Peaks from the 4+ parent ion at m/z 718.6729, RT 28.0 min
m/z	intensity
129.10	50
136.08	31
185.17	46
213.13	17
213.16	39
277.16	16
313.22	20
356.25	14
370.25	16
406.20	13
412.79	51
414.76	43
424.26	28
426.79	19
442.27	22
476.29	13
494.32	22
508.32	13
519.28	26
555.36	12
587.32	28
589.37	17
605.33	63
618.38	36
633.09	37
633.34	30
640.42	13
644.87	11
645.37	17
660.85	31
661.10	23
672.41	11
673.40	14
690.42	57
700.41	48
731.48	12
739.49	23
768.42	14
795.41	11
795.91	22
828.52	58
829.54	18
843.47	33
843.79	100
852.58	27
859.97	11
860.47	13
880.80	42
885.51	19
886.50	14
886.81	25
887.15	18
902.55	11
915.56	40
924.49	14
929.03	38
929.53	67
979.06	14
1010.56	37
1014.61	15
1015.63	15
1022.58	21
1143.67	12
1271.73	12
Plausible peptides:
#1 IRKIEVIYSGELAKQEVSPITTAVVK [0.99]
PTMs: none | Elemental formula: C130H223N33O39 | Calculated mass: 2870.6481 Da | Precursor mass error: +5.0 ppm | Share of listed intensity explained: 44% | Bond coverage: 14 of 25 | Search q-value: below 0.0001 | Protein match: D-3-phosphoglycerate dehydrogenase (SAMN02745219_03140, A0A1M6LFM6) | Location: 347-372 | Observed mass: 2870.662 Da
Fragment matches: 129.10 [y1-H2O], 136.08 [imm. Y], 313.22 [int. LAK], 370.25 [b6 2+], 414.76 [y8 2+], 426.79 [b7 2+], 442.27 [int. ELAK], 508.32 [b8 2+], 618.38 [y6], 640.42 [b5], 644.87 [b11 2+], 645.37 [b11 2+ iso1], 700.41 [y13 2+], 731.48 [y7], 739.49 [b6], 828.52 [y8], 852.58 [b7], 885.51 [y17 2+], 915.56 [y9], 929.03 [y18 2+], 929.53 [b16 2+], 979.06 [b17 2+], 1010.56 [y19 2+], 1014.61 [y10], 1015.63 [b8], 1022.58 [b18 2+], 1143.67 [y11], 1271.73 [y12]

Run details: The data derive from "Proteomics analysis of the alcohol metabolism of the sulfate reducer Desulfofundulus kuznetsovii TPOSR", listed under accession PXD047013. Taxon: Desulfofundulus sp. TPOSR. The digesting enzyme was trypsin. Fragment spectra were generated by HCD and measured on Orbitrap Exploris 480.